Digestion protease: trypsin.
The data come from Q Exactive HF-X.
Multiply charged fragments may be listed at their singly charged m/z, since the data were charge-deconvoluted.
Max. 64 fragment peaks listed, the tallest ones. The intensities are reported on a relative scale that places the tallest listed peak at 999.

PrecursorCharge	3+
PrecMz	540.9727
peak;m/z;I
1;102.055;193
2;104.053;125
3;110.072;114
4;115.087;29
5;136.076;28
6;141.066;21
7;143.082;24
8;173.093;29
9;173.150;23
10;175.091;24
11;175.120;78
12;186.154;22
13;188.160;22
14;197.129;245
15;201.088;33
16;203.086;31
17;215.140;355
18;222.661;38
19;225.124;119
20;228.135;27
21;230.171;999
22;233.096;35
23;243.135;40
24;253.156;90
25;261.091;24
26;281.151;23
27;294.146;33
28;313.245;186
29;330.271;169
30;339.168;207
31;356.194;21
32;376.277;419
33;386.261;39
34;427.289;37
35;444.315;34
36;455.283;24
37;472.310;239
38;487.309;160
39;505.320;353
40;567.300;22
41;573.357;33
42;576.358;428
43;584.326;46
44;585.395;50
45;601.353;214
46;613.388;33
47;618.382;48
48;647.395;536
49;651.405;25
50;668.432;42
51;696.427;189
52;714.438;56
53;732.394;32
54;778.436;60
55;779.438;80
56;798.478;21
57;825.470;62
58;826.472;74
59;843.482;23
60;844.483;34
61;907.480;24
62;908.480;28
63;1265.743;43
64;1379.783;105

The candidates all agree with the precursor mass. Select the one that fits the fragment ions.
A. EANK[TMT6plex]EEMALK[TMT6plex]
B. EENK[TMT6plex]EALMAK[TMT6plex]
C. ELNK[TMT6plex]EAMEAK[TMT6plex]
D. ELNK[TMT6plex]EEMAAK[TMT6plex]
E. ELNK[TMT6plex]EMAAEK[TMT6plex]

Answer: E
Matching the b and y ions to the spectrum gives 2 for A, 1 for B, 7 for C, 6 for D and 9 for E.

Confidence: 99%
Labelled peaks:
* 230.171 = intact tag
* 647.395 = y4
* 576.358 = y3
* 376.277 = y1
* 215.140 = a2
* 505.320 = y2
* 472.310 = int. NK[TMT6plex]
* 601.353 = int. NK[TMT6plex]E
* 339.168 = b3-H2O
* 102.055 = a1
* 696.427 = b4-H2O
* 487.309 = y2-H2O
* 104.053 = Imm-M
* 225.124 = b2-H2O
* 825.470 = b5-H2O
* 778.436 = y5
* 714.438 = b4
* 585.395 = int. LNK[TMT6plex]
* 243.135 = b2
* 233.096 = int. EM-CO
* 444.315 = int. NK[TMT6plex]-CO
* 201.088 = int. AE
* 732.394 = int. NK[TMT6plex]EM
* 203.086 = int. MA
* 173.093 = int. AE-CO
* 115.087 = int. AA-CO
* 228.135 = int. LN
* 261.091 = int. EM
* 907.480 = y6
* 143.082 = int. AA
* 175.091 = int. MA-CO
* 843.482 = b5